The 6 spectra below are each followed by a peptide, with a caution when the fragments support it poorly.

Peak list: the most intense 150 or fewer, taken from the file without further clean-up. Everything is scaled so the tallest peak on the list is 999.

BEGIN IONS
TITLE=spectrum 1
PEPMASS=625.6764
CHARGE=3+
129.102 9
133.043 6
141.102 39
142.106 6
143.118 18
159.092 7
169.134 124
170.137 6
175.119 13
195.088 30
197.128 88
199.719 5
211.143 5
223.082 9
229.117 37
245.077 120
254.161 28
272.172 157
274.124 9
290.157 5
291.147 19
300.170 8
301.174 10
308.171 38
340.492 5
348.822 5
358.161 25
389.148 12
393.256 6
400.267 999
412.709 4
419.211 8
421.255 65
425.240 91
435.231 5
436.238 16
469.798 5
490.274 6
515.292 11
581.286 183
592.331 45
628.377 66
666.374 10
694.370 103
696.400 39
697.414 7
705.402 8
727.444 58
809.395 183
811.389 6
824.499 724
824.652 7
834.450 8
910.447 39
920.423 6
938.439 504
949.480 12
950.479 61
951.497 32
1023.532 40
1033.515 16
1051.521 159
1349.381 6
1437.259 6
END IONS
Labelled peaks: 129.102: y(1)-18, 133.043: Imm-C(cam), 169.134: internal-PV-28, 170.137: internal-PV-28 13C, 195.088: b(2), 197.128: internal-PV, 211.143: internal-LP, 229.117: internal-ID, 245.077: internal-DE, 254.161: internal-PR, 274.124: internal-LC(+57.02), 291.147: b(5)^2, 308.171: b(3), 358.161: internal-IDE, 389.148: internal-C(+57.02)ID, 400.267: y(3), 421.255: b(4), 425.240: internal-PVLD, 515.292: y(4), 581.286: b(5), 628.377: y(5), 666.374: a(6), 694.370: b(6), 727.444: y(6), 809.395: b(7), 824.499: y(7), 910.447: a(8), 920.423: b(8)-18, 938.439: b(8), 1023.532: a(9), 1033.515: b(9)-18, 1051.521: b(9)
Assignment: HGILC(+57.02)IDELPVLDPRK
Confidence: 99%

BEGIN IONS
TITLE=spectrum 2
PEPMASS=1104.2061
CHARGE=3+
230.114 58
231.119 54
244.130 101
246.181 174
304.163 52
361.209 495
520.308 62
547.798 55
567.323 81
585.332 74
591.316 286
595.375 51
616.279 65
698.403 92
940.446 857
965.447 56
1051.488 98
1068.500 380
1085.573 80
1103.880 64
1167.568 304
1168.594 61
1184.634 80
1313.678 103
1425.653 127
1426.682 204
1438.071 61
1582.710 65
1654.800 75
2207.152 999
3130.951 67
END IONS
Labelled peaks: 230.114: internal-TQ, 244.130: internal-DK, 246.181: y(2), 361.209: y(3), 591.316: y(5), 698.403: b(6), 940.446: y(8), 1051.488: y(9)-17, 1068.500: y(9), 1085.573: b(10), 1167.568: y(10), 1184.634: b(11), 1313.678: b(12), 1425.653: y(12)
Assignment: EIDKVLGQAMVETLETQEEVQGYEMVDVK
Confidence: 90%

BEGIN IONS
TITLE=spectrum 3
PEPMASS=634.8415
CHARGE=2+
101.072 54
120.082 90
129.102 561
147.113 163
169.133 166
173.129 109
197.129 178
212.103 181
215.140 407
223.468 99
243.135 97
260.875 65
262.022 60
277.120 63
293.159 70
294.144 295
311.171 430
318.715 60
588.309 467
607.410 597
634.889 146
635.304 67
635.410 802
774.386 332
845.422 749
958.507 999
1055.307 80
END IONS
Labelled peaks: 169.133: internal-PV-28, 197.129: internal-PV, 212.103: b(2), 215.140: internal-LE-28, 243.135: internal-LE, 293.159: b(3)-18, 294.144: b(3)-17, 311.171: b(3), 588.309: y(6), 774.386: y(7), 845.422: y(8), 958.507: y(9)
Assignment: NPVLAWGGGLER
Confidence: 90%

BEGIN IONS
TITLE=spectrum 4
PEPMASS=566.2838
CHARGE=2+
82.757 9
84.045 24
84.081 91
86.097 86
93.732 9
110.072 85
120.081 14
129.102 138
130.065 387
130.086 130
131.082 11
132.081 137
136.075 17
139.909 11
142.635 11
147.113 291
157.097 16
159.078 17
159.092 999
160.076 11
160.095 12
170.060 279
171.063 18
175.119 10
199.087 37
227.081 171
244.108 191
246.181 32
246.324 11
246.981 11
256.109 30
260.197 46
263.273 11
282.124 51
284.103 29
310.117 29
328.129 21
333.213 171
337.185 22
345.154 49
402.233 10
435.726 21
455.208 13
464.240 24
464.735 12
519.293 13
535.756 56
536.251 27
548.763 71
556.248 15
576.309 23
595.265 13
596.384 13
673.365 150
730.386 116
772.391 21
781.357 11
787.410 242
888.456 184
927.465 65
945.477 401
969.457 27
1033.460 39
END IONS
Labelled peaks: 84.081: Imm-K-17, 129.102: y(1)-18, 130.086: y(1)-17, 147.113: y(1), 159.092: Imm-W, 160.095: Imm-W 13C, 244.108: b(2), 246.181: y(2), 333.213: y(3), 337.185: y(6)^2, 345.154: b(3), 435.726: y(9)-18^2, 464.240: y(10)-18^2, 464.735: y(10)-17^2, 519.293: y(4), 556.248: b(6), 576.309: y(5), 595.265: b(7)-18, 673.365: y(6), 730.386: y(7), 787.410: y(8), 888.456: y(9), 927.465: y(10)-18, 945.477: y(10)
Assignment: WGTGGPGWSVK
Confidence: 99%

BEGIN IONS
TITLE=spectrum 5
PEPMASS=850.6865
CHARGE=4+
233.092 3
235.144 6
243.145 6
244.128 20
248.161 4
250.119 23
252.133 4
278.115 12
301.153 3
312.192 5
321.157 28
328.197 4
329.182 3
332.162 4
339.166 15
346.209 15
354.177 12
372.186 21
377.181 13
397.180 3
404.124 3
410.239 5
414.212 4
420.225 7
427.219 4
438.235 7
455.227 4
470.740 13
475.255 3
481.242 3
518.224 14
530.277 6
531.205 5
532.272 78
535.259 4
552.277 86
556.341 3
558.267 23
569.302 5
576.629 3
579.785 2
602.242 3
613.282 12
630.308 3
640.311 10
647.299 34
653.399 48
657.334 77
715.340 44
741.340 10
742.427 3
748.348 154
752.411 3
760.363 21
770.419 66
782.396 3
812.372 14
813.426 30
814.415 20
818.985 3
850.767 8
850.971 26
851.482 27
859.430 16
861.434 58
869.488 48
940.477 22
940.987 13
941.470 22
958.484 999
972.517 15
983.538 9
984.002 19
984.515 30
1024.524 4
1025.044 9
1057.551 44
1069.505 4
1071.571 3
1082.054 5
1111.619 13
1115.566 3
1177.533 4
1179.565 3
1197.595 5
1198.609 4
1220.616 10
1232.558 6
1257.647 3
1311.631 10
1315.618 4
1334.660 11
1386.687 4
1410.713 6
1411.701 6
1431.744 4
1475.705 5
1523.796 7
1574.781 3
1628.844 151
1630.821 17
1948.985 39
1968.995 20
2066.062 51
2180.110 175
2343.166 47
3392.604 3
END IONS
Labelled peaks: 243.145: internal-NK, 244.128: b(2), 250.119: internal-NY-28, 252.133: internal-PPG, 278.115: internal-NY, 301.153: internal-SVN, 312.192: internal-PIT, 328.197: y(3)-18, 329.182: y(3)-17, 339.166: internal-PPGS, 346.209: y(3), 354.177: b(3)-18, 372.186: b(3), 377.181: internal-VNY, 414.212: internal-QWV, 427.219: internal-PITD, 438.235: internal-PPGSV, 455.227: internal-PGSVN, 470.740: y(9)-18^2, 475.255: y(4), 518.224: internal-PSGFE, 532.272: y(5), 552.277: internal-PPGSVN, 558.267: b(4), 613.282: internal-PITDGE, 640.311: b(5)-17, 647.299: y(6), 657.334: b(5), 742.427: a(6), 748.348: y(7), 752.411: b(6)-18, 770.419: b(6), 861.434: y(8), 869.488: b(7), 958.484: y(9), 983.538: b(8), 984.002: b(18)^2, 1024.524: b(19)-18^2, 1057.551: y(10), 1082.054: b(20)-17^2, 1111.619: b(9), 1220.616: y(11), 1334.660: y(12), 1628.844: b(14), 1948.985: b(18)-18, 2066.062: b(19), 2180.110: b(20), 2343.166: b(21)
Assignment: DKQWVIVNKPSGFEPPGSVNYVPITDGEQAK
Confidence: 99%

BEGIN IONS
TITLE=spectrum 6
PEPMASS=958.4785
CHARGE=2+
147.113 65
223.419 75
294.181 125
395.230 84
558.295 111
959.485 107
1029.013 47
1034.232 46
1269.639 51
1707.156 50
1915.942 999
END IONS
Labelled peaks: 147.113: y(1), 294.181: y(2), 395.230: y(3), 558.295: y(4), 1915.942: prec
Assignment: IVGRGDSSANSQSVYTFK
Confidence: 60%

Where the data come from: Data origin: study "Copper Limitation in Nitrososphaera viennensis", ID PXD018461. Species: Nitrososphaera viennensis EN76. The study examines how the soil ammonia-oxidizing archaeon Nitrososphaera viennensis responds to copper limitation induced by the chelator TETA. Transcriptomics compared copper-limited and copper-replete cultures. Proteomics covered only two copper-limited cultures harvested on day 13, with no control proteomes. The peptides result from digestion with trypsin. What were the spectra measured on? Q Exactive Plus. Note that fragments of known charge are reported as if singly charged.